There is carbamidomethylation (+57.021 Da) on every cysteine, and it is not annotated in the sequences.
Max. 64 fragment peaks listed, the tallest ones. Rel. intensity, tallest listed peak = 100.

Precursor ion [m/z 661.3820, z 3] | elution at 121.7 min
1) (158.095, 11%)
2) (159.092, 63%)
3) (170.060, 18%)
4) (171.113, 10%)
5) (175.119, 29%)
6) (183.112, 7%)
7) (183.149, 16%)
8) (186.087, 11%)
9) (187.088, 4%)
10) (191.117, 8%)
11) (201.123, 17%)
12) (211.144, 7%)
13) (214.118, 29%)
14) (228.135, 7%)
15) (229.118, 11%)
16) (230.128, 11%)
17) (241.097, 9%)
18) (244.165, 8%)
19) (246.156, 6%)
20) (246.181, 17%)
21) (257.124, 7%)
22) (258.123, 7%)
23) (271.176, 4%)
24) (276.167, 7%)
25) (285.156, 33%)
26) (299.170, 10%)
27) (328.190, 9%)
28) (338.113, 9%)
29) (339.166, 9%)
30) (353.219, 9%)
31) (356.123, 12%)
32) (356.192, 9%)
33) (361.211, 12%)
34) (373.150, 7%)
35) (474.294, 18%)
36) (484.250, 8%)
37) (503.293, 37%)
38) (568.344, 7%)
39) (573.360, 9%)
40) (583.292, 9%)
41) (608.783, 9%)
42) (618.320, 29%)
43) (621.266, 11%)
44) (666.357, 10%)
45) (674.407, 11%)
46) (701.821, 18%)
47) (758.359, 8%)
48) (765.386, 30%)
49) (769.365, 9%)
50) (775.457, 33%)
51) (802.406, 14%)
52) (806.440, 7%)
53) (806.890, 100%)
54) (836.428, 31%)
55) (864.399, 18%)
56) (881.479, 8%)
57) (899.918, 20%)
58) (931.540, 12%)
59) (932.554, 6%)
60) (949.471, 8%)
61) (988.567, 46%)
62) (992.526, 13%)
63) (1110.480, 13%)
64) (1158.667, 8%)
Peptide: VNALGIGAQGLGGVTTVLDVK (near certain, 99%)
Modified residues: none; Formula: C87H152N24O28; Theoretical neutral mass: 1981.1208 Da; Share of listed intensity explained: 28%; Cleavages seen: 13 of 20; Taxon: Ruegeria pomeroyi; Order not fixed by the main ion series: V1-N2, L4-I6, G7-Q9, G13-V14, V20-K21
Peaks accounted for:
m/z 246.18: y(2)
m/z 361.21: y(3)
m/z 474.29: y(4)
m/z 573.36: y(5)
m/z 674.41: y(6)
m/z 775.46: y(7)
m/z 931.54: y(9)
m/z 988.57: y(10)
m/z 1158.67: y(12)
m/z 214.12: b(2)
m/z 285.16: b(3)
m/z 568.34: b(6)
m/z 881.48: b(10)
m/z 228.14: internal-GIG
m/z 257.12: internal-GAQ
m/z 299.17: internal-NAL
m/z 356.19: internal-NALG

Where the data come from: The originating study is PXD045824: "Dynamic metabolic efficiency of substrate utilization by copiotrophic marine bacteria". The study covers Alteromonas macleodii and Ruegeria pomeroyi DSS-3. Sample details: strain: DSS-3; material: cells; medium: acetate. Enzyme used for proteolysis: trypsin. Source instrument: Orbitrap Fusion.